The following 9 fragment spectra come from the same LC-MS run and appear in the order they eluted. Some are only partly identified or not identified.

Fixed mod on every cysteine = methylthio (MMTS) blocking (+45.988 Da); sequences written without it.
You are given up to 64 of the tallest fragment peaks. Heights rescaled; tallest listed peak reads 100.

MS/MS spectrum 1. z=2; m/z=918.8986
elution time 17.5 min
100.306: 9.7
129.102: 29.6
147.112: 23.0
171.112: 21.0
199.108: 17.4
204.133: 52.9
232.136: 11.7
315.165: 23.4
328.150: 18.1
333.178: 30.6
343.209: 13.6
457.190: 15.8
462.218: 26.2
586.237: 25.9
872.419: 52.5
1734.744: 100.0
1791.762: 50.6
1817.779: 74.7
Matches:
1. TPEEEEKEEAAMEEGK with an M+1 precursor, probability 99%
Monoisotopic mass: 1834.7779 Da
Matched peaks:
mz,ion
129.102,y1-H2O
147.112,y1
171.112,a2
199.108,b2
204.133,y2
315.165,y3-H2O
328.150,b3
333.178,y3
457.190,b4
462.218,y4
586.237,b5
1734.744,y15

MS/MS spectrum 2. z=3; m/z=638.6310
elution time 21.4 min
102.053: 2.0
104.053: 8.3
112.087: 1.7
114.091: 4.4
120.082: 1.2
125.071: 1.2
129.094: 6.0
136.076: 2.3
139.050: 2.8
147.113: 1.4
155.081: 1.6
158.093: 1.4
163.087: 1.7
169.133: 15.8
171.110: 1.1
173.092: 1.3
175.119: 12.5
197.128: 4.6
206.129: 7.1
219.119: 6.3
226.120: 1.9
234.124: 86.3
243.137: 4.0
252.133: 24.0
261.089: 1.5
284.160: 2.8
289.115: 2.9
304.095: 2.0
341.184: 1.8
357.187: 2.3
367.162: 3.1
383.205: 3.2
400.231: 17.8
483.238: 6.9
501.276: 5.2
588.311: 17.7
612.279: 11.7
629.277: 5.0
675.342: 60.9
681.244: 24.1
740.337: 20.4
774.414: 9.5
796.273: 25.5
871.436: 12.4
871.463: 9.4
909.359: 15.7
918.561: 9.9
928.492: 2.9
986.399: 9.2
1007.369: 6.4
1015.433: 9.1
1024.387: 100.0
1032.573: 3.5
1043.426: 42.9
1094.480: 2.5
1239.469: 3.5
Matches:
1. RYYEQMN[Deamidated]GPVSSTPAGR, probability 90%
Monoisotopic mass: 1912.8738 Da
Matched peaks:
mz,ion
104.053,imm. M
112.087,imm. R-NH3
136.076,imm. Y
158.093,y1-NH3
175.119,y1
226.120,int(PAG)
284.160,int(PVS)
304.095,int(MN[Deamidated]G)
341.184,int(GPVS)
383.205,y4-NH3
400.231,y4
483.238,b3
501.276,y5
588.311,y6
612.279,b4
675.342,y7
740.337,b5
774.414,y8
871.463,y9
928.492,y10
986.399,b7
1015.433,a8
1043.426,b8

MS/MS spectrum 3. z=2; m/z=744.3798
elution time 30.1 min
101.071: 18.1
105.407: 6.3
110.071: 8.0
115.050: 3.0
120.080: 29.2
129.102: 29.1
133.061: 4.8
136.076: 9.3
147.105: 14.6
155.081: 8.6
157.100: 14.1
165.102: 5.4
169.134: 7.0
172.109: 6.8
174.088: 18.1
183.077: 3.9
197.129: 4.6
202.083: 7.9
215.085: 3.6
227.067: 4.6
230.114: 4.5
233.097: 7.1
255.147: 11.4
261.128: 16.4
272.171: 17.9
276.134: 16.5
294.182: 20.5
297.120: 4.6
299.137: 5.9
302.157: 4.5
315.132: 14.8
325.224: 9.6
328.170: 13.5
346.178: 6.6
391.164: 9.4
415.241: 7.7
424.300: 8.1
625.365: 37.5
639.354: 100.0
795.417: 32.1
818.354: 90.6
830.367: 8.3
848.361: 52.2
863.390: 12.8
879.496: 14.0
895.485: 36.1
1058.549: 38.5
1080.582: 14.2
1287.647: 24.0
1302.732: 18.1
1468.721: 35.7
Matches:
1. NSPVKVPETQFQN, probability 50%
Matched peaks:
mz,ion
101.071,imm. Q
115.050,y1-H2O
120.080,imm. F
133.061,y1
174.088,a2
202.083,b2
299.137,b3
391.164,y3-NH3
625.365,b6
863.390,y7
1080.582,b10

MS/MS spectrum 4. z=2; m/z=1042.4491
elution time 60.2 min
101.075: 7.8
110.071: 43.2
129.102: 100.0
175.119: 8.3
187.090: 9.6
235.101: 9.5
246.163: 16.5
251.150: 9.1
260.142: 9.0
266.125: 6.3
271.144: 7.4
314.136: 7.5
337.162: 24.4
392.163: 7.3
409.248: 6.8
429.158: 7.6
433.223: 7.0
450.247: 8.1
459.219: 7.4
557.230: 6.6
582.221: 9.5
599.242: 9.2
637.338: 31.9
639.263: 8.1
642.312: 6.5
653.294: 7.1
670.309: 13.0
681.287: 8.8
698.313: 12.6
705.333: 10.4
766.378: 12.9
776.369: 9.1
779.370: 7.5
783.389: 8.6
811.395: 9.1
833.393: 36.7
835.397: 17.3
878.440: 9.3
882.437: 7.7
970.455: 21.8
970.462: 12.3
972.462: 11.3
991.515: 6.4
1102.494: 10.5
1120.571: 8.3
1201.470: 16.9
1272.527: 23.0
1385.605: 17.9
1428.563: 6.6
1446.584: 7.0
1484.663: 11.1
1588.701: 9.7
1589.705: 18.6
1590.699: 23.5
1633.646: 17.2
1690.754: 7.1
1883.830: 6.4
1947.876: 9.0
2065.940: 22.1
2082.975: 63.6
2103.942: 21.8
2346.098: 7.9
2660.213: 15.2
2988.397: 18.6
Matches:
1. QAHLCVLAGNCDEPMYVK with an M+1 precursor, probability 99%
Monoisotopic mass: 2081.8865 Da
Matched peaks:
mz,ion
110.071,imm. H
129.102,y1-H2O
337.162,b3
392.163,int(PMY)
409.248,y3
433.223,b4-NH3
450.247,b4
582.221,b5-NH3
599.242,b5
637.338,y5
681.287,b6-NH3
698.313,b6
766.378,y6
811.395,b7
882.437,b8
1201.470,y10
1272.527,y11
1385.605,y12
1428.563,b13-H2O
1446.584,b13
1484.663,y13
1633.646,y14
1883.830,y16

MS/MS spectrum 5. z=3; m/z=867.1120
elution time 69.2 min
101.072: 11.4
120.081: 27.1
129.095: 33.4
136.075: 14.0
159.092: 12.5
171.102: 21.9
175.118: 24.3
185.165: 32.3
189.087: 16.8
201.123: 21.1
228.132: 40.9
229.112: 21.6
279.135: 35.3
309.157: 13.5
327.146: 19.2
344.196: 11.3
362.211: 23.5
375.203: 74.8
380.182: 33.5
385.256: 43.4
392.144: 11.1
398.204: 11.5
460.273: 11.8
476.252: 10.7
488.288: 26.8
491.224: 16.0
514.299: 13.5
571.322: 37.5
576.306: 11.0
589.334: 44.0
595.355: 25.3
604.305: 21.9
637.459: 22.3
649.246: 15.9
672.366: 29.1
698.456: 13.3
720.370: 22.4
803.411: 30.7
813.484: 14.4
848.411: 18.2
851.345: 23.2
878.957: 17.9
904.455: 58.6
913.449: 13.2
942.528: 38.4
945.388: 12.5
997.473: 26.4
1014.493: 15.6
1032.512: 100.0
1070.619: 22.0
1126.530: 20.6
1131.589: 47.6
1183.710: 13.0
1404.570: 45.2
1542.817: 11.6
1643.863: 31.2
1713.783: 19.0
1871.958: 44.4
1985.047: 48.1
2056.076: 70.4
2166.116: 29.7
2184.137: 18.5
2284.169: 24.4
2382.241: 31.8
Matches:
1. SEPTQALDLTEDDIKEDSLIPLR with an M+1 precursor, probability 99%
Monoisotopic mass: 2597.3072 Da
Matched peaks:
mz,ion
101.072,imm. Q
175.118,y1
189.087,a2
385.256,y3
398.204,int(PTQA)
698.456,y6
813.484,y7
942.528,y8
1070.619,y9
1183.710,y10
1542.817,y13
1643.863,y14
1871.958,y16
1985.047,y17
2056.076,y18
2166.116,y19-H2O
2184.137,y19
2382.241,y21

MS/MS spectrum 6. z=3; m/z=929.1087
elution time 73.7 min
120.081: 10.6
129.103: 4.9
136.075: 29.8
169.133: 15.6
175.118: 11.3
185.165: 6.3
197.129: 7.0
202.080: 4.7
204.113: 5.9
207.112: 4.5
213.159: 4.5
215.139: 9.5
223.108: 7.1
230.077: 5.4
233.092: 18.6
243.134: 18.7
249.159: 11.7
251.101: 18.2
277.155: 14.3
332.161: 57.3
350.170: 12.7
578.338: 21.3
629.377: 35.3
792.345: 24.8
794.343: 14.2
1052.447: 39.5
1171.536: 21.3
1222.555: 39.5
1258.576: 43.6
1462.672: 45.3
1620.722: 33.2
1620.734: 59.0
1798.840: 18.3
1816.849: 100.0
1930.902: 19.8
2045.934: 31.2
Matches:
1. YSVLYIDNPVGTGFSFTDDDKGFAR with an M+1 precursor, probability 85%
Monoisotopic mass: 2783.3079 Da
Matched peaks:
mz,ion
120.081,imm. F
136.075,imm. Y
169.133,int(PV-CO)
175.118,y1
185.165,int(VL-CO)
197.129,int(PV)
202.080,int(DN-CO)
213.159,int(VL)
223.108,a2
230.077,int(DN)
233.092,b2-H2O
249.159,int(LY-CO)
251.101,b2
277.155,int(LY)
332.161,b3-H2O
350.170,b3
578.338,y5
1171.536,y10
1258.576,y11
1462.672,y13
1620.734,y15
1798.840,y17-H2O
1816.849,y17
1930.902,y18
2045.934,y19

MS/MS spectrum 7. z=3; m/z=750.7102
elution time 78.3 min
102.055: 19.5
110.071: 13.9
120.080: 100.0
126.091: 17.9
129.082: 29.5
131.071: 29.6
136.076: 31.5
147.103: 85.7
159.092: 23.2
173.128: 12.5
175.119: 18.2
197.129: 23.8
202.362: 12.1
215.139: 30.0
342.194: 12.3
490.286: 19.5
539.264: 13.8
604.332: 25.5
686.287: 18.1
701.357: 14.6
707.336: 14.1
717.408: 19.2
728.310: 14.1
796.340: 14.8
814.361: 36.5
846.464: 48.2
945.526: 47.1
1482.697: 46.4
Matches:
1. QIAEDEQIFTEVELNTLEK with an M+1 precursor, probability 90%
Monoisotopic mass: 2248.1111 Da
Matched peaks:
mz,ion
102.055,imm. E
120.080,imm. F
197.129,int(TL-H2O)
215.139,int(TL)
490.286,y4
604.332,y5
686.287,b6
717.408,y6
796.340,b7-H2O
814.361,b7
846.464,y7
945.526,y8

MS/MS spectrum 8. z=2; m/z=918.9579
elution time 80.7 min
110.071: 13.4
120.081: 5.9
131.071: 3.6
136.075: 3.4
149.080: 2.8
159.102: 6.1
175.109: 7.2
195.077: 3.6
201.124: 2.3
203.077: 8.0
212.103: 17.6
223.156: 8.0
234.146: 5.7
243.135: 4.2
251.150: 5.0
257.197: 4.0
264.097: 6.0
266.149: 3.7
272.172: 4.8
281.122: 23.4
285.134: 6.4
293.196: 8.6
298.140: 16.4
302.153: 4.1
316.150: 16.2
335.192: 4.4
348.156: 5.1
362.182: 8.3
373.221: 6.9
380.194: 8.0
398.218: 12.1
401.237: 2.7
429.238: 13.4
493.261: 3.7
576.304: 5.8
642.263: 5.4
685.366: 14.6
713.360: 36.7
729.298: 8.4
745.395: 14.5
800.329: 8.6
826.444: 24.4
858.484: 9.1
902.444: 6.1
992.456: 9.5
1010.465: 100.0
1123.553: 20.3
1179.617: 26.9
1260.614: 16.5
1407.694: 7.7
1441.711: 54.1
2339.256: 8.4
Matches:
1. DSLLFHIPLASCGTTSK with an M+1 precursor, probability 99%
Monoisotopic mass: 1834.8957 Da
Matched peaks:
mz,ion
110.071,imm. H
120.081,imm. F
201.124,int(SL)
223.156,int(HI-CO)
234.146,y2
251.150,int(HI)
285.134,int(FH)
298.140,b3-H2O
316.150,b3
335.192,y3
398.218,int(LFH)
429.238,b4
493.261,y5
576.304,b5
642.263,y6
685.366,a6
713.360,b6
729.298,y7
800.329,y8
826.444,b7
992.456,y10-H2O
1010.465,y10
1123.553,y11
1260.614,y12
1407.694,y13

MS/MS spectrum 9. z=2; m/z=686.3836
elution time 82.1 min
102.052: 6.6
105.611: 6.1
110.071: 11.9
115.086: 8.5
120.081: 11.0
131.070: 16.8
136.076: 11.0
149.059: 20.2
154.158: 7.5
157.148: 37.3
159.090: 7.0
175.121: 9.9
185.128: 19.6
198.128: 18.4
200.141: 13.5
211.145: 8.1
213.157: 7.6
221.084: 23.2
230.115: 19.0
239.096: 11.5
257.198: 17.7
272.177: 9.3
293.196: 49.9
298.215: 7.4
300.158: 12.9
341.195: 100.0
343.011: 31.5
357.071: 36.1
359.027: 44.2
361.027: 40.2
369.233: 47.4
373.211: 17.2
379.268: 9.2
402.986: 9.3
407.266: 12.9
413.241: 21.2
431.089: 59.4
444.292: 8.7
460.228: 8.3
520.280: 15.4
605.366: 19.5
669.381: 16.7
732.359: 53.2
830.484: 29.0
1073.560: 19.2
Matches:
1. ALLDILPDFPEK with an M+1 precursor, probability 99%
Monoisotopic mass: 1369.7493 Da
Matched peaks:
mz,ion
120.081,imm. F
185.128,b2
298.215,b3
373.211,y3
413.241,b4
520.280,y4
732.359,y6
1073.560,y9

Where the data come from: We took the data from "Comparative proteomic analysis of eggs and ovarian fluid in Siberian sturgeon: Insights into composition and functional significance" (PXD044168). Sample from Acipenser baerii. Egg proteins extracted in urea/CHAPS lysis buffer; FASP digestion with TCEP/MMTS and trypsin; Evosep One 88 min gradient on C18 AQ column; Orbitrap Exploris 480 data-dependent acquisition, top 40, HCD NCE 30%. Proteins were cut into peptides with trypsin. Acquired on Orbitrap Exploris 480.